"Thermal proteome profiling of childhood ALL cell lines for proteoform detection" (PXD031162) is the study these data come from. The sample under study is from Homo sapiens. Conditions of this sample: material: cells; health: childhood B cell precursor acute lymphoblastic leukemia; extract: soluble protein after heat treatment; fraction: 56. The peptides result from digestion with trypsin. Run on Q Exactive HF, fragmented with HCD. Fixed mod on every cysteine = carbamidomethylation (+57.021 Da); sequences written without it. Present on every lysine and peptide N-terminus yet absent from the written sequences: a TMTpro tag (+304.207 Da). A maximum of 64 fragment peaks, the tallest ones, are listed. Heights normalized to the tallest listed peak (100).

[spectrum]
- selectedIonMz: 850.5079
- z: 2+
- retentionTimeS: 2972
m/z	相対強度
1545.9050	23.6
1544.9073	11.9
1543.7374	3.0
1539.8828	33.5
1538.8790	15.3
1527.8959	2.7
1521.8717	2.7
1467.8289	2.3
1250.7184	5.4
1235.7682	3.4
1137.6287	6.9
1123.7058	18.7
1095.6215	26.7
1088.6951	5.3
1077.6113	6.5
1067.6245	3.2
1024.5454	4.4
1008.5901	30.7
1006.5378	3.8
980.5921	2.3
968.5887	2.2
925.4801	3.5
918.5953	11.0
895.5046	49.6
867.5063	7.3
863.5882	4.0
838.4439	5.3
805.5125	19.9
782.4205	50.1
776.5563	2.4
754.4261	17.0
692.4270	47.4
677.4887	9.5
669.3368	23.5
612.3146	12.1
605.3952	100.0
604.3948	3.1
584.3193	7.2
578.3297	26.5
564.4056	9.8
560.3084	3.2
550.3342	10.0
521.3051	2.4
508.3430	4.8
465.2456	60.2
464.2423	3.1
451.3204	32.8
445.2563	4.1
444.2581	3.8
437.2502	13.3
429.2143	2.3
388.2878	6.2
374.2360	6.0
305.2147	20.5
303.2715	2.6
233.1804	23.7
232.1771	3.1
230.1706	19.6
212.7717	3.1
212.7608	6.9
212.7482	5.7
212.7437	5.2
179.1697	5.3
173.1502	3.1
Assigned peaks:
ion	m/z
y1	451.32
y2	508.34
y3	605.40
y4	692.43
y5	805.51
y6	918.60
y8	1088.70
y9	1235.77
b1	465.25
b2	612.31
b3	669.34
b4	782.42
b5	895.50
b6	1008.59
b7	1095.62
b7-18	1077.61
a1	437.25
a2	584.32
a4	754.43
a5	867.51
a6	980.59
a7	1067.62
tag ion	305.21
Possible peptides:
  CFGLLLSPGK (0.99)
Precursor error: +1.4 ppm
Intensity explained: 63%
Protein: Rab GTPase-activating protein 1 (RABGAP1, Q9Y3P9)
Position in protein: 346-355
Protein's organism: Homo sapiens
Order taken from the database: none
Likely interfering peptide: CIPYSVLLK, 2+, precursor 851.02. Ions: y2 564.41, b2 578.33, y3 677.49, y4 776.56, b4 838.44, y5 863.59, b5 925.48, b6 1024.55, y7 1123.71, b7 1137.63, b8 1250.72